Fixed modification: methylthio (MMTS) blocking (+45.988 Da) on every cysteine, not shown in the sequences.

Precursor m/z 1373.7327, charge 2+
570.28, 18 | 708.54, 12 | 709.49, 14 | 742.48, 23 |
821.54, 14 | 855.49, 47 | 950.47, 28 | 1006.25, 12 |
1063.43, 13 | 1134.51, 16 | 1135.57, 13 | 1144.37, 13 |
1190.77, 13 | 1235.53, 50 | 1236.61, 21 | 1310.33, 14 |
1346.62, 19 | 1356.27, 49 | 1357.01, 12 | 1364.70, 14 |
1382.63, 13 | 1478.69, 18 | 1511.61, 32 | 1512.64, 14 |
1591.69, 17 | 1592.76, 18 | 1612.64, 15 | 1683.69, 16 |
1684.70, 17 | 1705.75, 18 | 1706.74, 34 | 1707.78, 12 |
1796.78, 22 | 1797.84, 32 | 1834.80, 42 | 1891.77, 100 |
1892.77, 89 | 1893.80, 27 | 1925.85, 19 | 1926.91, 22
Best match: KQEAITALGENNIETAIELFTEAIK
Confidence: 99%
Not ruled out: none in contention
Formula: C121H200N30O42 | Mass error: +2.6 ppm | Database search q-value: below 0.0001 | Organism: Bemisia tabaci
Fragment matches:
570.28, 18 (b5) | 708.54, 12 (?) | 709.49, 14 (?) | 742.48, 23 (?) |
821.54, 14 (y7) | 855.49, 47 (b8) | 950.47, 28 (y8) | 1006.25, 12 (?) |
1063.43, 13 (y9) | 1134.51, 16 (y10) | 1135.57, 13 (y10 M+1) | 1144.37, 13 (?) |
1190.77, 13 (?) | 1235.53, 50 (y11) | 1236.61, 21 (y11 M+1) | 1310.33, 14 (?) |
1346.62, 19 (y12-H2O) | 1356.27, 49 (?) | 1357.01, 12 (?) | 1364.70, 14 (?) |
1382.63, 13 (b13) | 1478.69, 18 (?) | 1511.61, 32 (b14) | 1512.64, 14 (b14 M+1) |
1591.69, 17 (y14) | 1592.76, 18 (y14 M+1) | 1612.64, 15 (b15) | 1683.69, 16 (b16) |
1684.70, 17 (b16 M+1) | 1705.75, 18 (y15) | 1706.74, 34 (?) | 1707.78, 12 (?) |
1796.78, 22 (b17) | 1797.84, 32 (?) | 1834.80, 42 (y16) | 1891.77, 100 (y17) |
1892.77, 89 (y17 M+1) | 1893.80, 27 (?) | 1925.85, 19 (b18) | 1926.91, 22 (b18 M+1)

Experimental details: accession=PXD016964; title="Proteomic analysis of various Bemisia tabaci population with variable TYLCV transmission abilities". Taxon: Bemisia tabaci. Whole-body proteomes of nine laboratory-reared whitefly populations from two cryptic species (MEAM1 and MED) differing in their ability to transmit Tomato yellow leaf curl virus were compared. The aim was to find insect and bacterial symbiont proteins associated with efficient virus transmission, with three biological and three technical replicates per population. Sample details: material: whole adult insects; medium: cotton seedlings. Protease used: trypsin. Tandem mass spectra were obtained on LTQ Orbitrap Velos. Low-resolution MS/MS; allow 0.5 m/z on fragment masses.